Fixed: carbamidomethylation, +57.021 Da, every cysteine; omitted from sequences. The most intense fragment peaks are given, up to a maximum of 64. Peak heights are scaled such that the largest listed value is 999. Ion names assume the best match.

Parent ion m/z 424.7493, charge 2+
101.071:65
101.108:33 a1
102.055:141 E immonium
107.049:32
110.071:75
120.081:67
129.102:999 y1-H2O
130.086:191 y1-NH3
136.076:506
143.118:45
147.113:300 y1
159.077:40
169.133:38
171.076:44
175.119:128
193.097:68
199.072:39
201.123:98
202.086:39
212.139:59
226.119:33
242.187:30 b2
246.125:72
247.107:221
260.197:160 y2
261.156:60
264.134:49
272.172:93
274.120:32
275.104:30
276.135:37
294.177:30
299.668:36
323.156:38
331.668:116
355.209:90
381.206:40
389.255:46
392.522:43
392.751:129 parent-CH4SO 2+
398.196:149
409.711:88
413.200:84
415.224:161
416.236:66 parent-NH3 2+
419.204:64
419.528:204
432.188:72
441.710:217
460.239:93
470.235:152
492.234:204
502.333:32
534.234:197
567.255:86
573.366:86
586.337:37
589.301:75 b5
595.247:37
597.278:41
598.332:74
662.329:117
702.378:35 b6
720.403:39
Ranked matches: {"KLM[Oxidation]AELK": "toss-up, 40%", "none of these": "toss-up, 60%"}

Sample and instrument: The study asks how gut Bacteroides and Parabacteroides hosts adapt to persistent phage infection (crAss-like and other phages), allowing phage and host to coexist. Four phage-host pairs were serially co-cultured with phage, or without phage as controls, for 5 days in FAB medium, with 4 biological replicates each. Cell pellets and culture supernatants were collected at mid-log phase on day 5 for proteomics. Protease used: trypsin. Instrument: Orbitrap Exploris 480 (fragmentation by HCD).